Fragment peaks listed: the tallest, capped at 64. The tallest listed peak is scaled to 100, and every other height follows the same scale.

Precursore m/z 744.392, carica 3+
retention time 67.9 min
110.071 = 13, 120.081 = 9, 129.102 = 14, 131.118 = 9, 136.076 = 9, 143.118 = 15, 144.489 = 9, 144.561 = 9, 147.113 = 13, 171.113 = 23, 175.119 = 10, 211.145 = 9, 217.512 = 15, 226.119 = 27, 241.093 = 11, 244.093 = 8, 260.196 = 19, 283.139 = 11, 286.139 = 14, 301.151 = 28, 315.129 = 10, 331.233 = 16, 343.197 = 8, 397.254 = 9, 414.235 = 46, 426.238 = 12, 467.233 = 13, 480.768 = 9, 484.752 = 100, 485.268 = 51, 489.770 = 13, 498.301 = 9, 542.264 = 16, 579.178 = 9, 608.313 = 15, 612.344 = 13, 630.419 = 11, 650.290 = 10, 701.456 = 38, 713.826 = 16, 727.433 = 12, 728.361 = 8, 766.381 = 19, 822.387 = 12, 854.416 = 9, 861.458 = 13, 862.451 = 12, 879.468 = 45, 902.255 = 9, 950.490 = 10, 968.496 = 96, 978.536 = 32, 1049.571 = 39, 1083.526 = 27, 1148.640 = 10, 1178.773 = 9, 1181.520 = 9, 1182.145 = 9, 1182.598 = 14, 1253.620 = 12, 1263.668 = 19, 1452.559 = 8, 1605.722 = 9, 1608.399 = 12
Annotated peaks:
- 147.11: y1
- 260.20: y2
- 397.25: y3
- 498.30: y4
- 612.34: y5
- 968.50: y8
- 484.75: y8++
- 1083.53: y9
- 542.26: y9++
- 1182.60: y10
- 1253.62: y11
- 608.31: b6
- 766.38: b8
- 879.47: b9
- 978.54: b10
- 489.77: b10++
- 1049.57: b11
- 1148.64: b12
- 1263.67: b13
- 129.10: y1-H2O
- 854.42: y7-NH3
- 950.49: y8-H2O
- 241.09: b3-H2O
- 861.46: b9-H2O
- 480.77: b10-H2O++
- 143.12: int. VA-CO
- 171.11: int. VA
- 226.12: int. PQ
- 286.14: int. AVD
- 110.07: imm(H)
Peptide call: NGSVIHGTIVAVDPQMNTHLK [confident]
Mods: none
Bonds covered: 12 of 20
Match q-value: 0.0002
Organism: Phaffia rhodozyma
Stretches of unproven order: N1-H6, G7-T8, P14-M16

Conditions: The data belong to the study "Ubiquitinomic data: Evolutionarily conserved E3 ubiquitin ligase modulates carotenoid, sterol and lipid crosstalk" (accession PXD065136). The sample derives from Phaffia rhodozyma. Cleaved with trypsin. Fragmentation by HCD; spectra measured on Q Exactive HF-X.